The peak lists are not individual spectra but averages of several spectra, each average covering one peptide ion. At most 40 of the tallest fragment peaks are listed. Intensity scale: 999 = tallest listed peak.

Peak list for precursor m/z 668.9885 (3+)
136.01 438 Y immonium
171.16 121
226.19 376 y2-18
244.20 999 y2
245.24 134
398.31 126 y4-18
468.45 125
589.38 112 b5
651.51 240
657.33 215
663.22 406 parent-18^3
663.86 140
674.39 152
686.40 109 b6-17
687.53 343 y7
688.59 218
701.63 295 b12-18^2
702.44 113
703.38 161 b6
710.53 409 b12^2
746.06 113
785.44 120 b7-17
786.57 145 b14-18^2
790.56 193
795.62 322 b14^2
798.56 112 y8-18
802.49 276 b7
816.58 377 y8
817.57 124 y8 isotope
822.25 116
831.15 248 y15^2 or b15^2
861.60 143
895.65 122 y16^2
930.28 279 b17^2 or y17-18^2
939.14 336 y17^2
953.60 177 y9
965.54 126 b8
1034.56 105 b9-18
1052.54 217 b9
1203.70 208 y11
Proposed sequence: KSEEDNVYSHETVAATPK - confident, 99%
Elemental formula: C85H133N23O33
Calculated monoisotopic mass: 2003.9436 Da
Intensity explained: 78%
Cleavages seen: 12 of 17
Order not shown by the fragments: E3-D5, V13-A14, A15-T16, P17-K18

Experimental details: Sample source (organism): Zea mays. Note that fragmentation was by HCD. MS2 resolution: low (0.5 m/z tolerance).